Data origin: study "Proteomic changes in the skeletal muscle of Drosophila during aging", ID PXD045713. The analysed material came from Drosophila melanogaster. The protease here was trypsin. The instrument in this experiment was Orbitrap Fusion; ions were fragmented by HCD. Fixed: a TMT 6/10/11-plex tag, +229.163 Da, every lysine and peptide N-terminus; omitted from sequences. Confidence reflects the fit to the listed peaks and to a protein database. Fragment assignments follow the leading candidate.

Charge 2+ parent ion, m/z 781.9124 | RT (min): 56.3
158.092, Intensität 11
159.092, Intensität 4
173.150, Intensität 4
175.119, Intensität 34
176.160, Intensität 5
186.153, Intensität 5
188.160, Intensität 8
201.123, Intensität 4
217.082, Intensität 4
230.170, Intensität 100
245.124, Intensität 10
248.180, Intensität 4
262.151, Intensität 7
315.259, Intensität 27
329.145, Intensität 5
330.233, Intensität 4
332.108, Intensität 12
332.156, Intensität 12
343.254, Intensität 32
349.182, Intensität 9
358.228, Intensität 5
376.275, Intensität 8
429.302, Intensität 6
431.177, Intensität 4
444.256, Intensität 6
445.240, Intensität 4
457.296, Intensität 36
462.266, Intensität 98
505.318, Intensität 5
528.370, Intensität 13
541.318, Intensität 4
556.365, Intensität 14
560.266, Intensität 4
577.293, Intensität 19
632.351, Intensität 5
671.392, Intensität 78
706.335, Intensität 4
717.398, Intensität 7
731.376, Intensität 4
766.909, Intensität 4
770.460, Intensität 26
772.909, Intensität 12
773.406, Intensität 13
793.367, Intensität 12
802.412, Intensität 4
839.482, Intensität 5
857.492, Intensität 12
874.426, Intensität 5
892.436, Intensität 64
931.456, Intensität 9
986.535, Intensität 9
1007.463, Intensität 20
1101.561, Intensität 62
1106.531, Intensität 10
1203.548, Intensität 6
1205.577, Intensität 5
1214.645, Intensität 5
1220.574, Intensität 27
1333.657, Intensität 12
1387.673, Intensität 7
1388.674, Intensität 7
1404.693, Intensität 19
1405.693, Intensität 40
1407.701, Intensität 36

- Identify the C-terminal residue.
  Arginine (R)

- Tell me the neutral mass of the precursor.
  1561.810 Da = 2 × (m/z − 1.00728).

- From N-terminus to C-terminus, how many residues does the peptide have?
  12 residues long.

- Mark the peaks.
  158.092	y1-NH3
175.119	y1
201.123	internal IS
217.082	internal SE
230.170	intact tag
245.124	y2-NH3
262.151	y2
315.259	a1
329.145	internal NVD
332.108	internal SED
332.156	y3-NH3
343.254	b1
349.182	y3
429.302	a2
431.177	internal DVSE
444.256	y4-H2O
445.240	y4-NH3
457.296	b2
462.266	y4
528.370	a3
556.365	b3
560.266	y5-NH3
577.293	y5
671.392	b4
706.335	y6
770.460	b5
772.909	precursor-H2O++
773.406	precursor-NH3++
793.367	y7
839.482	b6-H2O
857.492	b6
874.426	y8-H2O
892.436	y8
986.535	b7
1007.463	y9
1101.561	b8
1106.531	y10
1203.548	y11-NH3
1214.645	b9
1220.574	y11

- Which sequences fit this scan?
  {"LNVDVSEDISSR": "99%"}

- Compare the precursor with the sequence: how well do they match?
  Error -3.1 ppm vs. calculated m/z 781.9148.

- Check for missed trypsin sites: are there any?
  There are none.